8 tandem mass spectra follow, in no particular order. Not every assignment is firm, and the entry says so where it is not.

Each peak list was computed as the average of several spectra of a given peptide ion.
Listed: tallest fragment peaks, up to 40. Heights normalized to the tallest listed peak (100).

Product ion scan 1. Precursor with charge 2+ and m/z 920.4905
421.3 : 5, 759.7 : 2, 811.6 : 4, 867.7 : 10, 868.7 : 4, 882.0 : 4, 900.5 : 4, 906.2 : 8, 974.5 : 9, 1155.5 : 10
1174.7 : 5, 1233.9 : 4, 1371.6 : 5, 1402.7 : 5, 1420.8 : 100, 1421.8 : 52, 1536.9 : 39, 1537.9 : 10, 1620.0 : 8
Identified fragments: 1420.8 -> y9, 1421.8 -> y9 isotope, 1155.5 -> b7-H2O, 867.7 -> y5, 1402.7 -> y9-H2O, 1371.6 -> b9-H2O, 868.7 -> y5 isotope
Likeliest peptide: [iTRAQ8plex]-N[Deamidated]GWFYSLSEK[iTRAQ8plex], 60% / something unlisted, 40%

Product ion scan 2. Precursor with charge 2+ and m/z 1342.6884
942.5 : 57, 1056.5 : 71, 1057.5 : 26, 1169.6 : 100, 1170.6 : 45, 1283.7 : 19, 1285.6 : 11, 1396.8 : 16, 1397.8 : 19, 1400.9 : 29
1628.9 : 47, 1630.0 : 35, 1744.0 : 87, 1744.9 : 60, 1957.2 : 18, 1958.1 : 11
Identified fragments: 1169.6 -> y10, 1744.0 -> b12, 1056.5 -> y9, 1744.9 -> b12 isotope, 1628.9 -> b11, 1170.6 -> y10 isotope, 1630.0 -> b11 isotope, 1400.9 -> b9, 1057.5 -> y9 isotope, 1397.8 -> y12, 1957.2 -> y17, 1958.1 -> y17 isotope
Likeliest peptide: [iTRAQ8plex]-LYFGNFQILDIN[Deamidated]GSTC[Carbamidomethyl]FLTR, 90%

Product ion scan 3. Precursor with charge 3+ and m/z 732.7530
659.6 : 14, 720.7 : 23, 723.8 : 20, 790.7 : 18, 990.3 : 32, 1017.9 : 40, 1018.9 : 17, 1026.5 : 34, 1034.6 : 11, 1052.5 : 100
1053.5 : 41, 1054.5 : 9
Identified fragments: 1052.5 -> b8, 1053.5 -> b8 isotope, 790.7 -> b10-H2O²⁺, 1034.6 -> b8-H2O
Likeliest peptide: [iTRAQ8plex]-NAATSSTDLK[iTRAQ8plex]PVVER, 60% / something unlisted, 40%

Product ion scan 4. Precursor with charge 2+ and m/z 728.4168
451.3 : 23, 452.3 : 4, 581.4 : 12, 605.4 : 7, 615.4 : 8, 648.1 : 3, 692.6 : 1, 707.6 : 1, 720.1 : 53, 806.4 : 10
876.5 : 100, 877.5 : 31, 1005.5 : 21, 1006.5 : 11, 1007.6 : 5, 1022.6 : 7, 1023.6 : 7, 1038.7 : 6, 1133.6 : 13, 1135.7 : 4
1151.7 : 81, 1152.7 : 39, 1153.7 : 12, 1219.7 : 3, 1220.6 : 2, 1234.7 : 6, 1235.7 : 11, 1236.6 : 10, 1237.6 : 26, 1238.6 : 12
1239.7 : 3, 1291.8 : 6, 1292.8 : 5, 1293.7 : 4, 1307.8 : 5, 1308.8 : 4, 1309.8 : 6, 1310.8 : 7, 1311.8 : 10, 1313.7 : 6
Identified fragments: 876.5 -> b5, 877.5 -> b5 isotope, 451.3 -> y1, 1005.5 -> b6, 1006.5 -> b6 isotope, 806.4 -> y4-NH3, 615.4 -> b3-H2O, 605.4 -> a3, 452.3 -> y1 isotope
Likeliest peptide: [iTRAQ8plex]-NTIQDEK[iTRAQ8plex], 70% / something unlisted, 30%

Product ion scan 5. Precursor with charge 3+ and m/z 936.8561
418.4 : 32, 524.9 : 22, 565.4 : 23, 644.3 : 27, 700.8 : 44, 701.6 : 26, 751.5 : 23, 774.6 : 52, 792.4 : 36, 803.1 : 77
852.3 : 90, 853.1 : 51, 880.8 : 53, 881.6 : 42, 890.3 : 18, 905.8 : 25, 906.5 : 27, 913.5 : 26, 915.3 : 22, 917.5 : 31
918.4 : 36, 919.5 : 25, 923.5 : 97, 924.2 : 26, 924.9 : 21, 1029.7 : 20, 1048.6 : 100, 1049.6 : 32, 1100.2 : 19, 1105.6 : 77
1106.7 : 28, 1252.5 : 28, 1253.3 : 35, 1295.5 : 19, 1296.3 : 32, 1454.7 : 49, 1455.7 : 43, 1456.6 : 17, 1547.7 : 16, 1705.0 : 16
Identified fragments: 1048.6 -> y7, 852.3 -> y5 or b14²⁺, 803.1 -> b13²⁺, 1105.6 -> y8, 880.8 -> b15²⁺, 774.6 -> b12²⁺, 700.8 -> b11²⁺, 792.4 -> b5, 1049.6 -> y7 isotope, 1106.7 -> y8 isotope, 644.3 -> b10²⁺, 751.5 -> y4, 565.4 -> y2, 524.9 -> y7²⁺, 1029.7 -> b18²⁺, 1547.7 -> b12
Likeliest peptide: [iTRAQ8plex]-QC[Carbamidomethyl]GAAPGDLILFGVGPVTSVNK[iTRAQ8plex], 90%

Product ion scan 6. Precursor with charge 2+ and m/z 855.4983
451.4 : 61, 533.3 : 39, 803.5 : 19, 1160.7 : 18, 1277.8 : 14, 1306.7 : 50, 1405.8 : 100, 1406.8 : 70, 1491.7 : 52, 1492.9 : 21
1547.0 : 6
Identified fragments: 451.4 -> y1, 1306.7 -> y8, 533.3 -> b2, 803.5 -> y4-H2O, 1160.7 -> y7-NH3
Likeliest peptide: [iTRAQ8plex]-VEQLDELQK[iTRAQ8plex], 90%

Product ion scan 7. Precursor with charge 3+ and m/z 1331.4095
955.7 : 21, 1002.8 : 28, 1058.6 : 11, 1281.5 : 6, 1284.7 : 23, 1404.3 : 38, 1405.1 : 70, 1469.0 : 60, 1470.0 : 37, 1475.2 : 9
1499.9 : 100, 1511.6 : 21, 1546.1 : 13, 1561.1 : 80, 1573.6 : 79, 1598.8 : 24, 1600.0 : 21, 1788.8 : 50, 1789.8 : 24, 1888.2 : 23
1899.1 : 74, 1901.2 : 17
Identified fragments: 1499.9 -> y14, 1469.0 -> b22²⁺, 1404.3 -> b21²⁺, 1598.8 -> y15, 1284.7 -> y12, 1600.0 -> y15 isotope, 955.7 -> y9, 1475.2 -> y28²⁺
Likeliest peptide: [iTRAQ8plex]-LK[iTRAQ8plex]PPFPANAGLYGC[Carbamidomethyl]PTTVTNVETVAVSPTILR, 60% / something unlisted, 40%

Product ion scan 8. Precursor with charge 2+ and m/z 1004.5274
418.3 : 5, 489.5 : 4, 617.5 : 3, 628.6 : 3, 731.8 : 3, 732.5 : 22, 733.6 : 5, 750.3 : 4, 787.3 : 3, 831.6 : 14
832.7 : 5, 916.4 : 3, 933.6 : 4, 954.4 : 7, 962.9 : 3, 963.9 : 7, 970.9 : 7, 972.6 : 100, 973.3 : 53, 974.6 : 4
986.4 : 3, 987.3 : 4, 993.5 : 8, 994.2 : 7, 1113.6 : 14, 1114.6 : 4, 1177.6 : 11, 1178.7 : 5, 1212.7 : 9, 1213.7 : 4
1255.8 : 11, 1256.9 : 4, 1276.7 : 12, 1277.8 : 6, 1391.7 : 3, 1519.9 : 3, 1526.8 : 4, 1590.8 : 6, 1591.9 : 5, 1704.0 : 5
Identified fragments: 732.5 -> b5, 831.6 -> b6, 1276.7 -> y11, 1177.6 -> y10, 1277.8 -> y11 isotope, 1590.8 -> y15, 418.3 -> b1, 1178.7 -> y10 isotope, 1591.9 -> b13, 733.6 -> b5 isotope, 832.7 -> b6 isotope, 489.5 -> b2, 933.6 -> y8, 1519.9 -> y14, 1391.7 -> y12, 617.5 -> b4, 916.4 -> y8-NH3
Likeliest peptide: [iTRAQ8plex]-IAGADVPM[Oxidation]PYAANLER, 99%

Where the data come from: Species: Arabidopsis thaliana. The experiment used CID for fragmentation. Fragments were measured at unit resolution, so match them within 0.5 m/z.